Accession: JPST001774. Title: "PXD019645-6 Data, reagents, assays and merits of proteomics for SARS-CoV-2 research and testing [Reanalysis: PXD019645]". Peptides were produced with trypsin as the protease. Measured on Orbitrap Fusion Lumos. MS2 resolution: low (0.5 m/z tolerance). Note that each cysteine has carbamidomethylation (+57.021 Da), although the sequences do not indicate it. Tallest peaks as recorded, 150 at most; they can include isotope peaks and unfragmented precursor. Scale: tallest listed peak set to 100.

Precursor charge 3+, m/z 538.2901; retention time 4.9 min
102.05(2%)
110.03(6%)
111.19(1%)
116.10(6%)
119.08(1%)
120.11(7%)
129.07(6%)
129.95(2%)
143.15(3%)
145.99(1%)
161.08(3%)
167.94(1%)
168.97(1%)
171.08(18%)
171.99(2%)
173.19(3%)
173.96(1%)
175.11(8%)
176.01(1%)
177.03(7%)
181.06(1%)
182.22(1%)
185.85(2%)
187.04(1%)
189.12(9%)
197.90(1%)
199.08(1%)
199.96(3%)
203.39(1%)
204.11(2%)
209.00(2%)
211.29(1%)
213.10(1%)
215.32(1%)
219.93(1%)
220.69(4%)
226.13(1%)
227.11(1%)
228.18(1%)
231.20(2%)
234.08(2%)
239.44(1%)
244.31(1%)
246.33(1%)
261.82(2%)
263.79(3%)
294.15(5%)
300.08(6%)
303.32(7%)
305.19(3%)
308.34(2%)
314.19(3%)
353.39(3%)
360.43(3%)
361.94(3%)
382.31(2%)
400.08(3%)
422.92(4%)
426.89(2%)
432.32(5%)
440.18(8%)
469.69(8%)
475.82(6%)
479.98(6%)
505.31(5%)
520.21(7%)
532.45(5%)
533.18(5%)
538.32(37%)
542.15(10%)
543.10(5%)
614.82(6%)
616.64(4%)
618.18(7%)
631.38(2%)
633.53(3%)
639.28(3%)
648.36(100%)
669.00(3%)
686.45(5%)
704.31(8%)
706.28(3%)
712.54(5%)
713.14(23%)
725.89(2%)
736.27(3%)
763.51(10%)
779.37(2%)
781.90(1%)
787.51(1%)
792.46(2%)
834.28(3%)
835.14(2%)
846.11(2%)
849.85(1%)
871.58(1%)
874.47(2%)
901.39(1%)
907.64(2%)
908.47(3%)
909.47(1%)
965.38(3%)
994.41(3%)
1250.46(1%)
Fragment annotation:
mz,ion
175.11,y1 +R
303.32,y2 +K
440.18,y3 +H
542.15,y8²⁺
648.36,y10²⁺ +PD
713.14,y11²⁺ +E
763.51,y12²⁺ +T
189.12,b2 +ST
171.08,b2-H2O
300.08,b3-H2O
161.08,a2
704.31,y11-H2O²⁺ or y11-NH3²⁺
110.03,imm. H
120.11,imm. F
Peptide call: STEPDRLQVFHKR
Match confidence: firm
Runners-up: n/a
Modified residues: none
Formula: C70H113N23O21
Theoretical neutral mass: 1611.8481 Da
Precursor mass error: +0.2 ppm
Matched intensity: 45%
Observed mass: 1611.848 Da
Residues whose order the peaks leave open: P4-D5, R6-F10